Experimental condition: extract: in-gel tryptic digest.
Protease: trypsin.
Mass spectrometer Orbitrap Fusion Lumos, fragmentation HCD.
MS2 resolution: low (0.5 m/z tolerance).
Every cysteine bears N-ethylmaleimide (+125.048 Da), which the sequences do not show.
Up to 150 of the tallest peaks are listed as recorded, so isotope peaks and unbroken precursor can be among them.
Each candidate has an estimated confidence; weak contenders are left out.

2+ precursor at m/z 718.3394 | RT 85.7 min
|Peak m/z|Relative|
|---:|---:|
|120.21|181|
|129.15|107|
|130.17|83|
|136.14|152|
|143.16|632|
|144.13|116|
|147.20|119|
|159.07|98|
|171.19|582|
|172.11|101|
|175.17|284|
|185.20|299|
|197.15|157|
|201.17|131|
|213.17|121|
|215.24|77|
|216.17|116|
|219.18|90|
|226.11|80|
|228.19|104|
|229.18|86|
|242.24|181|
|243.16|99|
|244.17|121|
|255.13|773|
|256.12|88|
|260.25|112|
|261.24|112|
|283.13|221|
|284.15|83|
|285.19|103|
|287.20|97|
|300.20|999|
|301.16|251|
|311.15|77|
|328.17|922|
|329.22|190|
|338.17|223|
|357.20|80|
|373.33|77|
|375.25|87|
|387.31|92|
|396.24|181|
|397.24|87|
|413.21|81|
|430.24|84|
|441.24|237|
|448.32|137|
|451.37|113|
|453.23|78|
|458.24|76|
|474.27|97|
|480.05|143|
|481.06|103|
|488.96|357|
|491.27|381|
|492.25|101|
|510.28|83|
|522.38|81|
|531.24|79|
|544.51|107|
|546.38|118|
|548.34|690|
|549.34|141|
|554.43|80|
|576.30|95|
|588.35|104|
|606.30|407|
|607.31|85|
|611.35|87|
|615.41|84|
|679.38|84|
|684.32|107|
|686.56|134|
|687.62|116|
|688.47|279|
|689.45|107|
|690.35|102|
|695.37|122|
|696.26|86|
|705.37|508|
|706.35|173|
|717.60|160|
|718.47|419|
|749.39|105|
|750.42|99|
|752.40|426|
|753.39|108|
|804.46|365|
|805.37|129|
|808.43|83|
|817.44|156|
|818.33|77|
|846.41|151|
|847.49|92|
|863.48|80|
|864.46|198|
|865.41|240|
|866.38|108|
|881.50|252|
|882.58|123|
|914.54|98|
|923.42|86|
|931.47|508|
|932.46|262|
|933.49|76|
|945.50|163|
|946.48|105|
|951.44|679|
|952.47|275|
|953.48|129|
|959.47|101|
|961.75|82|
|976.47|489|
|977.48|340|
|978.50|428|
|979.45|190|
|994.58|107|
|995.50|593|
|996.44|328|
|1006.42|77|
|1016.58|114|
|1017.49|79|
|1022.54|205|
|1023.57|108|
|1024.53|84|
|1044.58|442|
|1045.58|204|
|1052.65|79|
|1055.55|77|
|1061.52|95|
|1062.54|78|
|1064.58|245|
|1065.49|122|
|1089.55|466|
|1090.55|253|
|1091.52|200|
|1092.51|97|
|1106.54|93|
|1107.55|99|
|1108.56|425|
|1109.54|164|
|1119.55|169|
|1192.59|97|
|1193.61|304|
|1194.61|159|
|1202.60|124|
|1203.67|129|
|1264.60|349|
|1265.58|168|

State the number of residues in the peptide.
It has 11 residues.

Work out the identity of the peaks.
136.14 [imm(Y)] | 175.17 [y1+] | 201.17 [a1+] | 300.20 [a2+] | 311.15 [b2-NH3+] | 328.17 [b2+] | 338.17 [y2+] | 413.21 [a3+] | 441.24 [b3+] | 451.37 [y3+] | 531.24 [y4-NH3+] | 548.34 [y4+] | 549.34 [y4+ isotope] | 684.32 [b5+] | 695.37 [y5+] | 752.40 [y6+] | 753.39 [y6+ isotope] | 863.48 [y7-H2O+] | 881.50 [y7+] | 882.58 [y7+ isotope] | 995.50 [y8+] | 996.44 [y8+ isotope] | 1108.56 [y9+] | 1109.54 [y9+ isotope]

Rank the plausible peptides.
CVLNEGM(+15.99)PIYR (0.99)